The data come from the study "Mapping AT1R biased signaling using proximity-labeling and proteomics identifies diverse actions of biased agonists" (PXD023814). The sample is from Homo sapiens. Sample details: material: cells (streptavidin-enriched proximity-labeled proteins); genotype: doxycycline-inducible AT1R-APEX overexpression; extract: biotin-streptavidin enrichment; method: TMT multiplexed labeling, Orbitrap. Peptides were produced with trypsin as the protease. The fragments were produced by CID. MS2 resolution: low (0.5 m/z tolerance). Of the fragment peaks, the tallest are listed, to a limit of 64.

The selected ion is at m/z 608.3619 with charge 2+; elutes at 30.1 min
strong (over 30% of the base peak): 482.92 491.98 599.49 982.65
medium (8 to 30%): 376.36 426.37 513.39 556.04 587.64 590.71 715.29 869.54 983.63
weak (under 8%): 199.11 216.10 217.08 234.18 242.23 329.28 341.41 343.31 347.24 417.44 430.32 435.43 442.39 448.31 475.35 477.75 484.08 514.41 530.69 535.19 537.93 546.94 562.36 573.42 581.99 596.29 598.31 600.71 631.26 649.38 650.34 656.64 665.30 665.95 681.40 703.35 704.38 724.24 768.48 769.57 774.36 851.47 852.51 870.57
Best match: (tmt)-VLAPASTLQS
Match confidence: 99%
Modified residues: a TMT 6/10/11-plex tag on the N-terminus | Elemental formula: C51[13C]4H95N12[15N]O17 | Monoisotopic mass: 1214.7073 Da | Mass error: +1.6 ppm | Intensity explained: 45% | Bond coverage: 6 of 9 | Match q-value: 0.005 | Species: Homo sapiens | Observed mass: 1214.709 Da | Peptide ends: one end was not made by the enzyme
Fragment matches:
y2-H2O 216.10
y2 234.18
y3 347.24
b2 442.39
b3 513.39
b3 isotope 514.41
precursor-H2O++ 599.49
b5 681.40
y7 703.35
y7 isotope 704.38
b6 768.48
b6 isotope 769.57
b7-H2O 851.47
b7-H2O isotope 852.51
b7 869.54
b7 isotope 870.57
b8 982.65
b8 isotope 983.63